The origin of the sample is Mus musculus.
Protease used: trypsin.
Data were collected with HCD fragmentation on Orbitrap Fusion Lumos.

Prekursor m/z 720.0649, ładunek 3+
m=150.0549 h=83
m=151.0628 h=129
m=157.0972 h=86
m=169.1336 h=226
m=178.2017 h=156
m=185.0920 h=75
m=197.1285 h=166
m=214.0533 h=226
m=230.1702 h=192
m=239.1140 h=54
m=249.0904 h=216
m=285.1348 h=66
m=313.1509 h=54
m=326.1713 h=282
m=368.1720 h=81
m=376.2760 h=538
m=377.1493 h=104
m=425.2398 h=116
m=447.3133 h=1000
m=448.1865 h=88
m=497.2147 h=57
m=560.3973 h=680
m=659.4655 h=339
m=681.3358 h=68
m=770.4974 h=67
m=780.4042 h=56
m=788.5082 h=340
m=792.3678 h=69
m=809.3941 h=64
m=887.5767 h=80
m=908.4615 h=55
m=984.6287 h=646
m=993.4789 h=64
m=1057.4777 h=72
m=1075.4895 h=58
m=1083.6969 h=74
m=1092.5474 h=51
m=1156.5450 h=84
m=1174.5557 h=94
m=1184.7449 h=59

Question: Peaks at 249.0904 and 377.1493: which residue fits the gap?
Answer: The spacing of 128.0589 matches glutamine (Q), whose residue mass is 128.0586.

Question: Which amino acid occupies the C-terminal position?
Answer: Lysine, K.

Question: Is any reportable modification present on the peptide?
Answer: Yes (oxidation on M2 and a TMT 6/10/11-plex tag on K17).

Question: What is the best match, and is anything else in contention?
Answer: TM(+15.99)QALEFHTVPVEVLAK(+229.16)
Probability correct: 0.99
Close rivals: none close

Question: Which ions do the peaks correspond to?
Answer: 376.2760 y1 | 447.3133 y2 | 560.3973 y3 | 659.4655 y4 | 788.5082 y5 | 887.5767 y6 | 984.6287 y7 | 1083.6969 y8 | 1184.7449 y9 | 249.0904 b2 | 377.1493 b3 | 448.1865 b4 | 1075.4895 b9 | 1174.5557 b10 | 770.4974 y5-H2O | 185.0920 b2-CH4SO | 313.1509 b3-CH4SO | 1057.4777 b9-H2O | 1156.5450 b10-H2O | 169.1336 internal VP-CO | 197.1285 internal VP | 239.1140 internal HT | 285.1348 internal FH | 326.1713 internal PVE | 425.2398 internal VPVE | 230.1702 whole tag

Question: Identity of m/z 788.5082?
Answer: The peak at m/z 788.5082 is the ion y5, which here means the last 5 residues (EVLAK), charge 1+.

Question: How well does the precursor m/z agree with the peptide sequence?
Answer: The m/z should be 720.0642 in theory, so the error is +1.0 ppm.

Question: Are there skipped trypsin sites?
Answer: No.